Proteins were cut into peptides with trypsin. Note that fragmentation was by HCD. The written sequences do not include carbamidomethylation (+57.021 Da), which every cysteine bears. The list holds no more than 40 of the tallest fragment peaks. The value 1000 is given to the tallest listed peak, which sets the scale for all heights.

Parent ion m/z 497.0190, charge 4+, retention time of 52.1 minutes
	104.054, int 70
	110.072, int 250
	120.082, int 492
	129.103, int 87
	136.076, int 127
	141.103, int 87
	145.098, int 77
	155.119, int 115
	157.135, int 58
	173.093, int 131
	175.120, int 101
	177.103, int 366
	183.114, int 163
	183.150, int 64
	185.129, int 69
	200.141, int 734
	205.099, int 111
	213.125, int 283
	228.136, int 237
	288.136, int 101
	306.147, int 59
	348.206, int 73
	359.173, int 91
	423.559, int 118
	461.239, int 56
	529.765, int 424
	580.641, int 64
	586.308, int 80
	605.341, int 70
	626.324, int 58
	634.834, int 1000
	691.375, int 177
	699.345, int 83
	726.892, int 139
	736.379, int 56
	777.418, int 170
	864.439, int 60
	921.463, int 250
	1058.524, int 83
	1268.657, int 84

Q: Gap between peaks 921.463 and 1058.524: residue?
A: The observed gap, 137.061, agrees with the residue mass of histidine (H), 137.059.

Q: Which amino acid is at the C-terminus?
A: Arginine, symbol R.

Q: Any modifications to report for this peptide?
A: No, there is none to report.

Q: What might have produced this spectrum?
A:
- NLGFTAIPLHGQMSQSKR (high)

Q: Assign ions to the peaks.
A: {"imm M": 104.054, "imm H": 110.072, "imm F": 120.082, "int TA-CO": 145.098, "int AI-CO": 157.135, "int TA": 173.093, "y1": 175.120, "int GF-CO": 177.103, "int AI": 185.129, "a2": 200.141, "int GF": 205.099, "b2": 228.136, "int GFT-H2O": 288.136, "int GFT": 306.147, "int PLH": 348.206, "y11+++": 423.559, "y8++": 461.239, "y9++": 529.765, "y10++": 586.308, "y5": 605.341, "y11-NH3++": 626.324, "y11++": 634.834, "y12++": 691.375, "y13++": 726.892, "y6": 736.379, "y14++": 777.418, "y7": 864.439, "y8": 921.463, "y9": 1058.524, "y11": 1268.657}

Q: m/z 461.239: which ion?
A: At m/z 461.239 the ion is y8++, which denotes the last 8 residues (GQMSQSKR), charge 2+.